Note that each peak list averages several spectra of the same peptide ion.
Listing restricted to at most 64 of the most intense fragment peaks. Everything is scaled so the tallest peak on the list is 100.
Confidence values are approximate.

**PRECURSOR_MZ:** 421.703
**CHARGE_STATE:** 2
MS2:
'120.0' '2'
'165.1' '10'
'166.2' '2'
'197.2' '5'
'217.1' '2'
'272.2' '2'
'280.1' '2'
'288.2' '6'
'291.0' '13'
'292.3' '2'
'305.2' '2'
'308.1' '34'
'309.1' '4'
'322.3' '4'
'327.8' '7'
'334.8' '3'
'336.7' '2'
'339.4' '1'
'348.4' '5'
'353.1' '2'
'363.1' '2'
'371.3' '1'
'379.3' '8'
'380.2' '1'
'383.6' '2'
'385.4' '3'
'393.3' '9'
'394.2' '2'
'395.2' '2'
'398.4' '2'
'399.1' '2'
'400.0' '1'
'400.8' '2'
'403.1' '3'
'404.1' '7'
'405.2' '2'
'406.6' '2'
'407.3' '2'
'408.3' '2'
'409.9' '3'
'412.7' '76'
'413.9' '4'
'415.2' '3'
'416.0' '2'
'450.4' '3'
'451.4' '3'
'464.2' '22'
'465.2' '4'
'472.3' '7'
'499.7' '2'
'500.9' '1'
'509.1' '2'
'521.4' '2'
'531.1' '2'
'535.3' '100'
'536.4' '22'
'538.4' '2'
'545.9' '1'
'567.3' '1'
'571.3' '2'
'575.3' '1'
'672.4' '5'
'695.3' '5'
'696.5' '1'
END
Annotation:
535.3 y5
412.7 prec-H2O 2+
308.1 b2
536.4 y5 13C
464.2 y4
393.3 y3
379.3 b3
695.3 y6
465.2 y4 13C
322.3 y2
450.4 b4
280.1 a2
394.2 y3 13C
380.2 b3 13C
Call: FC[+57.0215]AAAFR
Match probability: 0.99
Mods: carbamidomethylation on C2
Calculated monoisotopic mass: 841.3905 Da
Backbone bonds with an ion: 5 of 6
Organism: Schizosaccharomyces pombe

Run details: Derived from Schizosaccharomyces pombe. Ions fragmented via CID. Fragments were measured at unit resolution, so match them within 0.5 m/z.